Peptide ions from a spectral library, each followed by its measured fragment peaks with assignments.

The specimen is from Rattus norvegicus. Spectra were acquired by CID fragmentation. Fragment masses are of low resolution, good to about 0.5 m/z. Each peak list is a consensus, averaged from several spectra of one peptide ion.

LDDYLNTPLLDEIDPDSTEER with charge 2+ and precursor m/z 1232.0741
<peaks>
> (621.30, 17) (y(5))
> (734.30, 4) (b(6))
> (736.40, 4) (y(6))
> (796.40, 4)
> (815.30, 4) (y(7)-H2O)
> (816.40, 4)
> (817.30, 8) (b(7)-H2O)
> (818.40, 13) (b(7)-NH3)
> (833.30, 100) (y(7))
> (834.30, 23) (y(7) isotope)
> (835.30, 8)
> (914.10, 6)
> (948.40, 46) (y(8))
> (949.50, 12) (y(8) isotope)
> (970.30, 4)
> (1027.50, 5) (b(9)-H2O)
> (1028.60, 7) (b(9)-NH3)
> (1060.40, 7) (y(18)++)
> (1061.30, 11) (y(9))
> (1099.60, 4)
> (1109.10, 5)
> (1129.00, 4)
> (1140.50, 8) (b(10)-H2O)
> (1141.40, 6)
> (1148.70, 4)
> (1158.20, 7)
> (1170.40, 4)
> (1172.40, 4) (y(10)-H2O)
> (1177.50, 5)
> (1190.40, 17) (y(10))
> (1191.50, 7) (y(10) isotope)
> (1193.50, 5)
> (1199.40, 7)
> (1200.70, 5)
> (1205.20, 8)
> (1209.50, 5)
> (1210.70, 5)
> (1211.60, 5)
> (1212.80, 14)
> (1214.30, 20)
> (1214.80, 12)
> (1273.40, 4) (b(11))
> (1305.40, 26) (y(11))
> (1306.50, 8) (y(11) isotope)
> (1384.80, 4) (b(12)-H2O)
> (1402.40, 7)
> (1418.60, 16) (y(12))
> (1419.50, 6) (y(12) isotope)
> (1480.60, 4)
> (1497.60, 12) (b(13)-H2O)
> (1498.80, 10)
> (1515.70, 15) (b(13))
> (1516.60, 7) (b(13) isotope)
> (1612.70, 18) (b(14)-H2O)
> (1613.60, 10) (b(14)-H2O isotope)
> (1628.70, 77) (y(14))
> (1629.70, 31) (y(14) isotope)
> (1630.60, 42) (b(14))
> (1631.40, 17) (b(14) isotope)
> (1729.70, 16) (y(15))
> (1730.90, 7)
> (1842.90, 5) (b(16))
> (1843.80, 13) (y(16))
> (1844.80, 6) (y(16) isotope)
</peaks>
Confidence: 99%

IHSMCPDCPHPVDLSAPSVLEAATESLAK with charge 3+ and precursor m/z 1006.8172
<peaks>
> (572.40, 10)
> (658.40, 8) (y(13)++)
> (708.00, 8)
> (716.70, 8) (b(13)++)
> (719.50, 7) (y(7))
> (764.40, 10) (b(14)-H2O++)
> (773.20, 8)
> (784.50, 7)
> (790.40, 11) (y(8))
> (833.40, 7)
> (834.60, 19)
> (842.40, 9)
> (843.30, 40) (b(16)-H2O++)
> (844.20, 10)
> (851.60, 20) (y(17)++)
> (852.20, 39)
> (853.00, 14)
> (919.50, 23) (y(9))
> (920.60, 13) (y(9) isotope)
> (934.70, 7) (b(27)+++)
> (935.30, 8)
> (949.70, 12) (y(19)++)
> (963.20, 8)
> (969.30, 18) (y(28)+++)
> (984.00, 10)
> (985.20, 16)
> (988.60, 17)
> (989.10, 20)
> (991.50, 15)
> (994.00, 22) (b(19)++)
> (994.90, 23)
> (995.30, 20)
> (1032.50, 15) (y(10))
> (1033.50, 7) (y(10) isotope)
> (1050.60, 10) (b(20)++)
> (1114.10, 8)
> (1114.90, 10) (b(21)++)
> (1118.30, 39) (y(22)++)
> (1119.20, 11)
> (1121.50, 11) (b(10))
> (1149.70, 8)
> (1150.70, 10) (b(22)++)
> (1186.00, 10) (b(23)++)
> (1195.90, 12)
> (1196.80, 9)
> (1224.10, 26) (y(24)++)
> (1224.70, 18)
> (1236.60, 7) (b(24)++)
> (1275.90, 20) (y(25)++)
> (1292.30, 8) (b(25)-H2O++)
> (1301.40, 7) (b(25)++)
> (1315.60, 71) (y(13))
> (1316.70, 28) (y(13) isotope)
> (1326.60, 9)
> (1341.30, 36) (y(26)++)
> (1341.80, 16)
> (1375.80, 14)
> (1384.50, 100) (y(27)++)
> (1385.30, 91)
> (1386.60, 12) (y(14))
> (1436.60, 10) (b(28)++)
> (1440.60, 14)
> (1473.60, 11) (y(15))
> (1586.70, 10) (y(16))
</peaks>
Confidence: 99%